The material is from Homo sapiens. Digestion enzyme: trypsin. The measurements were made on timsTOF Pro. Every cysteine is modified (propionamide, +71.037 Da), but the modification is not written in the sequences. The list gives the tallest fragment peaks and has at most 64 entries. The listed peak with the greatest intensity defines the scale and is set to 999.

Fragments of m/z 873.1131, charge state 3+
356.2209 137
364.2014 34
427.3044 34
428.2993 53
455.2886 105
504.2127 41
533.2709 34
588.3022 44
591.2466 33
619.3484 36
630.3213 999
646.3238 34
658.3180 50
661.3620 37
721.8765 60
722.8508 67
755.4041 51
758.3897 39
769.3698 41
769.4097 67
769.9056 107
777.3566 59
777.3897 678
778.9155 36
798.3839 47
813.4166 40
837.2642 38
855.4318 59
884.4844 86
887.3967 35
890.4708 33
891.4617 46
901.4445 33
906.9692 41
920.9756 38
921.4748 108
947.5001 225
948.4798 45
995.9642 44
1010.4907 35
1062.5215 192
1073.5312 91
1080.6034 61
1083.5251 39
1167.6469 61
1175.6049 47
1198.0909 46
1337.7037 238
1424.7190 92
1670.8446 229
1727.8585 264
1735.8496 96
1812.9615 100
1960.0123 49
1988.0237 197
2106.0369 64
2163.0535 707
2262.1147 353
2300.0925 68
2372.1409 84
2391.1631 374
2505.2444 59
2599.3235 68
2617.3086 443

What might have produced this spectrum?
LLEVGSERPVSCTLDGLFPASEAR
Estimated probability: 0.99

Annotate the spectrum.
356.22  b3+
455.29  b4+
504.21  internal CTLD
533.27  y5+
588.30  y11++
630.32  y6+
721.88  b13++
769.37  y14++
769.41  b14-H2O++
769.91  b14-NH3++
777.39  y7+
855.43  b16-H2O++
884.48  b8+
890.47  y8+
920.98  b17++
947.50  y9+
1062.52  y10+
1073.53  y20-NH3++
1080.60  b10+
1167.65  b11+
1175.60  y11+
1424.72  b13-H2O+
1670.84  b15+
1727.86  b16+
1960.01  a18+
1988.02  b18+
2106.04  y19+
2163.05  y20+
2262.11  y21+
2372.14  b22+
2391.16  y22+

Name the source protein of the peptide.
Intercellular adhesion molecule 5 (ICAM5, Q9UMF0), residues 238 to 261.